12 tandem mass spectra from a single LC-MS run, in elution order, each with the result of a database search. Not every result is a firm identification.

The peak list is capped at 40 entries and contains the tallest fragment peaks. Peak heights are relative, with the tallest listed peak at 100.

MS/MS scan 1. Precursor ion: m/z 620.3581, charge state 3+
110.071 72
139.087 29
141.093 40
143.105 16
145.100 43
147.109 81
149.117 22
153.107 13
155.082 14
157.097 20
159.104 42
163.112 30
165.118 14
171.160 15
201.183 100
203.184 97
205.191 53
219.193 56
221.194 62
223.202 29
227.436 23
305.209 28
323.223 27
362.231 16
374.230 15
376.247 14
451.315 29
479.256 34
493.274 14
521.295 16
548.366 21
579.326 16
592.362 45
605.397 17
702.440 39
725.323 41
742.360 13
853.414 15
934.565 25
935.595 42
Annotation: 451.315 [y1 +K(itraq8)] | 548.366 [y2 +P] | 605.397 [y3 +G] | 702.440 [y4 +P] | 479.256 [b1 +(itraq8)-C(pam)] | 725.323 [b3 +MD] | 305.209 [tag ion]
Peptide call: (itraq8)-C(pam)MDK(itraq8)PGPK(itraq8) 40%

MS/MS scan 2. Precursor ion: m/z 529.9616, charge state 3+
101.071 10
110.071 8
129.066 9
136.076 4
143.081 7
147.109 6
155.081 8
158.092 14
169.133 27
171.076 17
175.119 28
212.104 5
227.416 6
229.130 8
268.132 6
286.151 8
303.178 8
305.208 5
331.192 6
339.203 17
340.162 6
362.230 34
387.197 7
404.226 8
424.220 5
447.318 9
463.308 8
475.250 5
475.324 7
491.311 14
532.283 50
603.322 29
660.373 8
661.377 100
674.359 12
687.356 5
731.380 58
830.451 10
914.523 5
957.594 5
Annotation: 175.119 [y1 +R] | 303.178 [y3 +GA] | 404.226 [y4 +T] | 532.283 [y6 +GA] | 603.322 [y7 +A] | 674.359 [y8 +A] | 731.380 [y9 +G] | 830.451 [y10 +V] | 362.230 [b1 +(itraq8)-G] | 475.324 [b2 +I] | 914.523 [b7] | 158.092 [y1-NH3] | 229.130 [y2-NH3] | 286.151 [y3-NH3] | 387.197 [y4-NH3] | 447.318 [a2] | 101.071 [int. GA-CO] | 129.066 [int. GA] | 143.081 [int. AA] | 171.076 [int. P(ox)G]
Peptide call: (itraq8)-GIP(ox)GP(ox)VGAAGATGAR 65%

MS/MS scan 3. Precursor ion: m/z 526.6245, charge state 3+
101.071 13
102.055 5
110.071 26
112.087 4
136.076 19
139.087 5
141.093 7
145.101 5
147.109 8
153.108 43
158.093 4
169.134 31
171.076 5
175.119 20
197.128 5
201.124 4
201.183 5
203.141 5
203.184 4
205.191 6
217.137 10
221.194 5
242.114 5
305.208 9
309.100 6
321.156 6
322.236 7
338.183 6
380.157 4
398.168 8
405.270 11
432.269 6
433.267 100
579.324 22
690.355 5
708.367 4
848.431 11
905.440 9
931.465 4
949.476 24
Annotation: 175.119 [y1 +R] | 338.183 [y2 +Y] | 579.324 [y5 +GAL] | 708.367 [y6 +E] | 848.431 [y8 +GT(-h2o)] | 949.476 [y9 +T] | 433.267 [b1 +(itraq8)-Q] | 158.093 [y1-NH3] | 321.156 [y2-NH3] | 690.355 [y6-H2O] | 931.465 [y9-H2O] | 169.134 [int. PV-CO] | 197.128 [int. PV] | 201.124 [int. VT] | 242.114 [int. TGT(-h2o)] | 101.071 [immonium Q] | 102.055 [immonium E] | 112.087 [immonium R-NH3] | 136.076 [immonium Y]
Peptide call: (itraq8)-QPVTGT(-h2o)EGALYR 60%; alternatively (itraq8)-QPVT(-h2o)GTEGALYR 20%; alternatively (itraq8)-QPVTGTE(-h2o)GALYR 10%

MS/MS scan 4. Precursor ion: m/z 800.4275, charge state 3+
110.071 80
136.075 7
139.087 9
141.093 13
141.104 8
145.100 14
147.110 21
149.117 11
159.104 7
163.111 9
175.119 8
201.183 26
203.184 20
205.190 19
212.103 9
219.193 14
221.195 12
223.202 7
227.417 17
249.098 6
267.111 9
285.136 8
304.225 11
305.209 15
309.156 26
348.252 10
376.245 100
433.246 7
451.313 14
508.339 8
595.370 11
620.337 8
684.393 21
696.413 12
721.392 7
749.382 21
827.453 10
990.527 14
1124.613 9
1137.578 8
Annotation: 451.313 [y1 +K(itraq8)] | 508.339 [y2 +G] | 595.370 [y3 +S] | 696.413 [y4 +T] | 827.453 [y5 +M] | 990.527 [y6 +Y] | 1137.578 [y7 +F] | 376.245 [b1 +(itraq8)-A] | 684.393 [b4 +PPN] | 1124.613 [b8] | 348.252 [a1] | 212.103 [int. PN] | 620.337 [int. PPNPTL] | 110.071 [immonium H] | 136.075 [immonium Y] | 305.209 [tag ion]
Peptide call: (itraq8)-APPNPTLEHFYMTSGK(itraq8) with an M+1 precursor 99%
Calculated mass: 2397.2612 Da
Matched intensity: 52%
Bonds covered: 10 of 15
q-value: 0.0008

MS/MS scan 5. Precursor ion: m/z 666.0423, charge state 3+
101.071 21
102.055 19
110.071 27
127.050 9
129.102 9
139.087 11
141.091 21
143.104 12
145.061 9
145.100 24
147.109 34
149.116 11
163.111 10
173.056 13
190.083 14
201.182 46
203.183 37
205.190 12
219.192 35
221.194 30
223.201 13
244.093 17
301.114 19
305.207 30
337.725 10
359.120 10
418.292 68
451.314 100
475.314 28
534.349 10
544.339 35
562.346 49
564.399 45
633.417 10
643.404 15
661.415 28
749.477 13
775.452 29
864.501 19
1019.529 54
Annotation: 451.314 [y1 +K(itraq8)] | 564.399 [y2 +L] | 749.477 [y4 +GQ] | 864.501 [y5 +N(deam)] | 418.292 [b1 +(itraq8)-L] | 475.314 [b2 +G] | 562.346 [b3 +S] | 661.415 [b4 +V] | 775.452 [b5 +N] | 1019.529 [b7 +ED] | 544.339 [b3-H2O] | 643.404 [b4-H2O] | 534.349 [a3] | 633.417 [a4] | 127.050 [int. GS-H2O] | 145.061 [int. GS] | 173.056 [int. N(deam)G] | 244.093 [int. NE] | 301.114 [int. N(deam)GQ] | 101.071 [immonium Q] | 102.055 [immonium E]
Peptide call: (itraq8)-LGSVNEDLN(deam)GQLK(itraq8) 90%
Calculated mass: 1995.1098 Da
Matched intensity: 61%
Bonds covered: 10 of 12

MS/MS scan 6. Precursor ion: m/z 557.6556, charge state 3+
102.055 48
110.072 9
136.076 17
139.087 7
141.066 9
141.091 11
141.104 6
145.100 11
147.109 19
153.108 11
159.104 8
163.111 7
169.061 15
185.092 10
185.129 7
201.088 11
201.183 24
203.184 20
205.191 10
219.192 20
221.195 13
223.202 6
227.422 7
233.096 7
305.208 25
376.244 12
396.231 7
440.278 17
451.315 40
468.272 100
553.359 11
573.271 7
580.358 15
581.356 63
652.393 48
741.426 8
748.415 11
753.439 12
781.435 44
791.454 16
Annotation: 451.315 [y1 +K(itraq8)] | 580.358 [y2 +E] | 791.454 [y5 +AT(-h2o)G] | 396.231 [y5++] | 468.272 [b1 +(itraq8)-Y] | 581.356 [b2 +L] | 652.393 [b3 +A] | 781.435 [b4 +E] | 440.278 [a1] | 553.359 [a2] | 753.439 [a4] | 141.066 [int. T(-h2o)G] | 185.129 [int. LA] | 201.088 [int. AE] | 102.055 [immonium E] | 136.076 [immonium Y] | 305.208 [tag ion]
Peptide call: (itraq8)-YLAEVAT(-h2o)GEK(itraq8) 85%
Calculated mass: 1669.9500 Da
Matched intensity: 65%
Bonds covered: 7 of 9
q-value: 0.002

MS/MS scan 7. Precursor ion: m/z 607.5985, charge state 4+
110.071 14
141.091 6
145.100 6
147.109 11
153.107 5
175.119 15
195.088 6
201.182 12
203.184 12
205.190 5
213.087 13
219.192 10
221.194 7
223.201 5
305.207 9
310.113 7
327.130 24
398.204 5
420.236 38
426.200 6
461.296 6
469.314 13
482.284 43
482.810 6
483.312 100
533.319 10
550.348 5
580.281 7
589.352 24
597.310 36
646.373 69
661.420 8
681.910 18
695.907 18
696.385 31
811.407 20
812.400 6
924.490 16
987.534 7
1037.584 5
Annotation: 175.119 [y1 +R] | 482.284 [y4 +GHI] | 597.310 [y5 +N(deam)] | 696.385 [y6 +V] | 811.407 [y7 +D] | 924.490 [y8 +L] | 1037.584 [y9 +L] | 420.236 [b1 +(itraq8)-D] | 533.319 [b2 +I] | 483.312 [b3++ +K(itraq8)] | 589.352 [b5++ +PD] | 646.373 [b6++ +N] | 695.907 [b7++ +V] | 580.281 [y5-NH3] | 195.088 [int. GH] | 213.087 [int. PD] | 310.113 [int. N(deam)GH] | 327.130 [int. PDN] | 426.200 [int. PDNV] | 110.071 [immonium H]
Peptide call: (itraq8)-DIK(itraq8)PDNVLLDVN(deam)GHIR 99%
Calculated mass: 2426.3743 Da
Matched intensity: 76%
Bonds covered: 12 of 15
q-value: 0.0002

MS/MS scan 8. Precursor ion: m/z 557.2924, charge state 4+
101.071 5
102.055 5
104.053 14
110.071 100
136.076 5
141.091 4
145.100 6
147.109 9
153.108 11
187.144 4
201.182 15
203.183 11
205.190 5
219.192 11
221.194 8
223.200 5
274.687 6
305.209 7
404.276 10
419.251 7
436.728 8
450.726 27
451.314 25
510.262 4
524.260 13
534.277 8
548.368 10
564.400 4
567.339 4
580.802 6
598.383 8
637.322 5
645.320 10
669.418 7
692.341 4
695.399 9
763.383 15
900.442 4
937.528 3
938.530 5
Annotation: 451.314 [y1 +K(itraq8)] | 598.383 [y2 +F] | 669.418 [y3 +A] | 937.528 [y5 +HM] | 419.251 [b1 +(itraq8)-N] | 534.277 [b2 +N(deam)] | 692.341 [b4 +GT] | 763.383 [b5 +A] | 900.442 [b6 +H] | 450.726 [b6++] | 524.260 [b7++ +F] | 580.802 [b8++ +L] | 645.320 [b9++ +E] | 102.055 [immonium E] | 104.053 [immonium M] | 110.071 [immonium H] | 305.209 [tag ion]
Peptide call: (itraq8)-NN(deam)GTAHFLEHMAFK(itraq8) 98%
Calculated mass: 2225.1513 Da
Matched intensity: 62%
Bonds covered: 11 of 13
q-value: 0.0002

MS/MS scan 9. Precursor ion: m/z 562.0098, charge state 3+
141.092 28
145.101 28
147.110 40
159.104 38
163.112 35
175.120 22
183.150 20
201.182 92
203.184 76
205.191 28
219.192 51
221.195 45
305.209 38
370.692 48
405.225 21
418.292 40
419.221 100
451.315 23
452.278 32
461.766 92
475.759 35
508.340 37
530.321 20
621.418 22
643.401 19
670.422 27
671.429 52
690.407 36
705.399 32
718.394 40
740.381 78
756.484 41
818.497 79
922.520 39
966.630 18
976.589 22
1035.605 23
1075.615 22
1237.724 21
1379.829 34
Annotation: none
Peptide call: not identified

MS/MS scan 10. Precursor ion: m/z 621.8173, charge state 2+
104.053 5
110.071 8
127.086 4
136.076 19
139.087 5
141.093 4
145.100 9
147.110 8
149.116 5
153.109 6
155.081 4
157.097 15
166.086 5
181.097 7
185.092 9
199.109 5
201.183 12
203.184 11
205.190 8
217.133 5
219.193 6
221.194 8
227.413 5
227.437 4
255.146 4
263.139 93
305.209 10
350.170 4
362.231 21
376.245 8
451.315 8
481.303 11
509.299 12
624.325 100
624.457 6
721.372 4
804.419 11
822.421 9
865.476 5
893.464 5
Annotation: 166.086 [y1 +F] | 263.139 [y2 +P] | 350.170 [y3 +S] | 362.231 [b1 +(itraq8)-G] | 509.299 [b2 +F] | 624.325 [b3 +D] | 721.372 [b4 +P] | 822.421 [b5 +T] | 893.464 [b6 +A] | 804.419 [b5-H2O] | 481.303 [a2] | 157.097 [int. SP-CO] | 181.097 [int. PT-H2O] | 185.092 [int. SP] | 199.109 [int. PT] | 305.209 [tag ion]
Peptide call: (itraq8)-GFDPTASPF 99%
Calculated mass: 1241.6235 Da
Matched intensity: 66%
Bonds covered: 8 of 8
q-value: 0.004
Specificity: one end was not made by the enzyme

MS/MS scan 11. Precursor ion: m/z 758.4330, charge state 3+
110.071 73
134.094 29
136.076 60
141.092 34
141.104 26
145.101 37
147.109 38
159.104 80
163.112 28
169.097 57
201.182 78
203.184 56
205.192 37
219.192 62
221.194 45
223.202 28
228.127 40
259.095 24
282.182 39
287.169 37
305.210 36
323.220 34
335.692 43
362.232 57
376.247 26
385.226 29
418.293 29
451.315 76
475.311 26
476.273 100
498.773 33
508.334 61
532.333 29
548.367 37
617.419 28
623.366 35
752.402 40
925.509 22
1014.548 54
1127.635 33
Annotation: 451.315 [y1 +K(itraq8)] | 508.334 [y2 +G] | 623.366 [y3 +N(deam)] | 752.402 [y4 +E] | 362.232 [b1 +(itraq8)-G] | 476.273 [b2 +N] | 1014.548 [b8] | 1127.635 [b9 +L] | 925.509 [b7-H2O] | 305.210 [tag ion]
Peptide call: (itraq8)-GNPPVSSALPALLEN(deam)GK(itraq8) 70%

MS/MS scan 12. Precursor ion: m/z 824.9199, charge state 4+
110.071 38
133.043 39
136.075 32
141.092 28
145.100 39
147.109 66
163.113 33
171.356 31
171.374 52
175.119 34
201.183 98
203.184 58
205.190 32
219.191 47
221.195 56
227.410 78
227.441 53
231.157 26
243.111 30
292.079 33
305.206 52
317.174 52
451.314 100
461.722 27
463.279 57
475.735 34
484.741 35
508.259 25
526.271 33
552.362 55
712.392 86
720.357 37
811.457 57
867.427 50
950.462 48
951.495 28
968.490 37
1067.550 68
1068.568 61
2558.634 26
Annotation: 451.314 [y1 +K(itraq8)] | 552.362 [y2 +T] | 712.392 [y3 +C(cam)] | 811.457 [y4 +V] | 463.279 [b2 +(itraq8)-TG] | 720.357 [b4 +PC(cam)] | 867.427 [b5 +F] | 968.490 [b6 +T] | 1067.550 [b7 +V] | 950.462 [b6-H2O] | 133.043 [immonium C(cam)]
Peptide call: (itraq8)-TGPC(cam)FTVISNQMC(cam)QGQLSGIVC(cam)TK(itraq8) with an M+2 precursor 85%
Calculated mass: 3293.6490 Da
Matched intensity: 34%
Bonds covered: 9 of 23
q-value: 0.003

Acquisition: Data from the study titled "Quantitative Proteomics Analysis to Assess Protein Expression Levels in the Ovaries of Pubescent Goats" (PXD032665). The sample derives from Capra hircus. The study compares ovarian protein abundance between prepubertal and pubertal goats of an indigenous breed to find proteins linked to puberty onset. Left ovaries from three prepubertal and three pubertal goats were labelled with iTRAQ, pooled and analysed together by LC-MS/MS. Conditions of this sample: strain: Anhui white goat; material: ovary; itraq mix: prepubertal and pubertal ovaries. Digestion protease: trypsin. Acquisition was done on Q Exactive HF.